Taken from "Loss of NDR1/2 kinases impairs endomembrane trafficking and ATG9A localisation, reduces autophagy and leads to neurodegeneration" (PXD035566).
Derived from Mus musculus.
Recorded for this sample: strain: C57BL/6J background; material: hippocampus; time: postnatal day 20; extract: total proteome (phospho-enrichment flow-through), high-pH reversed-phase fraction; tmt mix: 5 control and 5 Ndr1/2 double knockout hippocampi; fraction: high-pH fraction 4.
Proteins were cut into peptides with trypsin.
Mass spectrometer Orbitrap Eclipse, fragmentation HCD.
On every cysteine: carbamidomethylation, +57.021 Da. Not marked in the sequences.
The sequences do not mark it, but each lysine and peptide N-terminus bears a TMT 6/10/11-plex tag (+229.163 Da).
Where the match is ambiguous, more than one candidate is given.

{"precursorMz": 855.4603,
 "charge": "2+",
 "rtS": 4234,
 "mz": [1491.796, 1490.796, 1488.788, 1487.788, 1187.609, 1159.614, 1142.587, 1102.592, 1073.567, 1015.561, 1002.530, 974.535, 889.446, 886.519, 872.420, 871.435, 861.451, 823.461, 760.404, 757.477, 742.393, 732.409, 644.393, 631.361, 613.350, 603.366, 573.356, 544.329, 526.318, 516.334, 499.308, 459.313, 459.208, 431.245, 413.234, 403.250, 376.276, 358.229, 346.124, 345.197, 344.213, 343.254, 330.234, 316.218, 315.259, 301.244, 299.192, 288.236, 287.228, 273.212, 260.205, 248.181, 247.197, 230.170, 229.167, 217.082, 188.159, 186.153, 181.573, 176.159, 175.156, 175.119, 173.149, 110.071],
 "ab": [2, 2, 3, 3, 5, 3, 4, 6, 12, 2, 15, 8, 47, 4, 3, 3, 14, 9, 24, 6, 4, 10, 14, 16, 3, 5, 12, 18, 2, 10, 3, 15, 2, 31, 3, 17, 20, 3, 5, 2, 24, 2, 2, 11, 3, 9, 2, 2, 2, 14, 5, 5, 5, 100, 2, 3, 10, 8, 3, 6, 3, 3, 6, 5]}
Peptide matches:
* NSLSEEIANM[Oxidation]K | 99%
Calculated mass: 1708.9071 Da | Error: -0.6 ppm | Share of listed intensity explained: 80% | Backbone bonds with an ion: 10 of 10 | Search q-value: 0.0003 | Measured neutral mass: 1708.906 Da | Order taken from the database: none
Identified fragments:
mz,ion
217.08,SE internal
230.17,cleaved tag
316.22,a1+
344.21,b1+
346.12,SEE internal
376.28,y1+
403.25,a2+
413.23,b2-H2O+
431.25,b2+
459.21,LSEE internal
459.31,y2-CH4SO+
516.33,a3+
526.32,b3-H2O+
544.33,b3+
573.36,y3-CH4SO+
603.37,a4+
613.35,b4-H2O+
631.36,b4+
644.39,y4-CH4SO+
732.41,a5+
742.39,b5-H2O+
757.48,y5-CH4SO+
760.40,b5+
823.46,prec-CH4SO++
861.45,a6+
871.44,b6-H2O+
872.42,b6-NH3+
886.52,y6-CH4SO+
889.45,b6+
974.54,a7+
1002.53,b7+
1015.56,y7-CH4SO+
1073.57,b8+
1102.59,y8-CH4SO+
1159.61,a9+
1187.61,b9+